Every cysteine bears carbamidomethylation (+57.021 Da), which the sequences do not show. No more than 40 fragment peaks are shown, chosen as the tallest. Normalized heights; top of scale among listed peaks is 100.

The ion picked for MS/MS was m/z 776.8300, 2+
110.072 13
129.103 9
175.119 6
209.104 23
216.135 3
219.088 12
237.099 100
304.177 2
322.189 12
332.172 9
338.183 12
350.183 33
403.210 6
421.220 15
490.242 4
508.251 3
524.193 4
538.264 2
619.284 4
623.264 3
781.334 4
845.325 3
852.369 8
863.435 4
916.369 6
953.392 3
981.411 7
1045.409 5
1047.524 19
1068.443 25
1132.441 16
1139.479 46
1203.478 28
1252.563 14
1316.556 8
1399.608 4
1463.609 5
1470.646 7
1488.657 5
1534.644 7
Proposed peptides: {"[Formyl]-AHIASEACM[Oxidation]AEYR": "85%", "something unlisted": "15%"}
Modified residues: formylation on the N-terminus and oxidation on M9; Calculated monoisotopic mass: 1551.6446 Da; Mass error: +0.5 ppm; Explained intensity: 85%; From protein: Biotin carboxylase (SMACR_09567, A0A8S8ZG96); Residues: 581-593; Protein's organism: Sordaria macrospora; Observed mass: 1551.645 Da; Order not shown by the fragments: A1-H2, C8-M9, A10-E11
Peaks accounted for: 110.072 [Imm-H], 175.119 [y1], 209.104 [a2], 219.088 [b2-H2O], 237.099 [b2], 322.189 [a3], 332.172 [b3-H2O], 338.183 [y2], 350.183 [b3], 403.210 [b4-H2O], 421.220 [b4], 490.242 [b5-H2O], 508.251 [b5], 538.264 [y4], 619.284 [b6-H2O], 781.334 [y6-CH4SO], 845.325 [y6], 852.369 [y7-CH4SO], 916.369 [y7], 981.411 [y8-CH4SO], 1045.409 [y8], 1068.443 [y9-CH4SO], 1132.441 [y9], 1139.479 [y10-CH4SO], 1203.478 [y10], 1252.563 [y11-CH4SO], 1316.556 [y11]

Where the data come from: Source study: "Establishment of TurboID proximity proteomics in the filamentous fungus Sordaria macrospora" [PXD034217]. The origin of the sample is Sordaria macrospora. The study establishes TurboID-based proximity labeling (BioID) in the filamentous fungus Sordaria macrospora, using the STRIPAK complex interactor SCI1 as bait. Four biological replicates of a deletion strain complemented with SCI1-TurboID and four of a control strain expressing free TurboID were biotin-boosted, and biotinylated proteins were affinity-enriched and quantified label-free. Sample conditions: material: mycelium; medium: Sordaria Westergaard's medium with 50 nM biotin and 40 mg/L arginine; time: 4 days growth; treatment: biotin boost 10 µM, 30 min; extract: biotin affinity purification (Strep-Tactin). Protein digestion was performed with trypsin. The mass spectrometer used for acquisition was Q Exactive HF. Multiply charged fragments may be listed at their singly charged m/z, since the data were charge-deconvoluted.